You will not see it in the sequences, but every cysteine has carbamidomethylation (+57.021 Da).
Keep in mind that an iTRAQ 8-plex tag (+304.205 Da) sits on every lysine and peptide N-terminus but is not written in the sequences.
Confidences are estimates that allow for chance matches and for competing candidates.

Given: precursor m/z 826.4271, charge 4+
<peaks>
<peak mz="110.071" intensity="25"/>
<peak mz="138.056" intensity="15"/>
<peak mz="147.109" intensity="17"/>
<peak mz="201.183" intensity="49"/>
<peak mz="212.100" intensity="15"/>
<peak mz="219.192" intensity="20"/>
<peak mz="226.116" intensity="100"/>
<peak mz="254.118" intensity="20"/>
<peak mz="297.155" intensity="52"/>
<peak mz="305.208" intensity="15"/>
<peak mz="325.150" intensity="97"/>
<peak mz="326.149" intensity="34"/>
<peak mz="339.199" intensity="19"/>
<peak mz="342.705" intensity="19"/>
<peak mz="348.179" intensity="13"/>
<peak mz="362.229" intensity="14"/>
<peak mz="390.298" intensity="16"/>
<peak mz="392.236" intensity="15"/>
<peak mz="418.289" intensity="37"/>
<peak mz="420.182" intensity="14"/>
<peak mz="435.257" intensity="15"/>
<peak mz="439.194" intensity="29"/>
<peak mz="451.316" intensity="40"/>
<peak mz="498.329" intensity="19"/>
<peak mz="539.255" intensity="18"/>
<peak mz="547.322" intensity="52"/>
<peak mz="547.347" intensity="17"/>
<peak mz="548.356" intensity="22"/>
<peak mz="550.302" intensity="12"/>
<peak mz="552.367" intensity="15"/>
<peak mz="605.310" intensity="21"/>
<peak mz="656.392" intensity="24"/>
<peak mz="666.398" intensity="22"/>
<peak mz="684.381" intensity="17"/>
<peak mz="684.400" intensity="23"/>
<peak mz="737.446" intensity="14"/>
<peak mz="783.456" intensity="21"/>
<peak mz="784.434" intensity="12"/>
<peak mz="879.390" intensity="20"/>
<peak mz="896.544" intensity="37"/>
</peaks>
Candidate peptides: {"LEHVLPNPQLLCCDNTQNDANTK": "strong"}
Modifications: only the fixed ones; Formula: C125[13C]14H228N40[15N]2O46S2; Monoisotopic mass: 3301.6645 Da; Precursor mass error: +4.5 ppm; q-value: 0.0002; Order not shown by the fragments: P6-D19
Explained peaks: y1+ 451.316; y2+ 552.367; y3+ 666.398; y4+ 737.446; b1+ 418.289; b2+ 547.347; b3+ 684.400; b3++ 342.705; b4+ 783.456; b4++ 392.236; b5+ 896.544; a1+ 390.298; a3+ 656.392; int. PQL 339.199; imm. H 110.071

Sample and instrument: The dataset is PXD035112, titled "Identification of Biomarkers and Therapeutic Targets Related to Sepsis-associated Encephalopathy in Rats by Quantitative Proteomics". The biological material was derived from Rattus norvegicus. Digestion protease: trypsin. Spectra were acquired on TripleTOF 5600.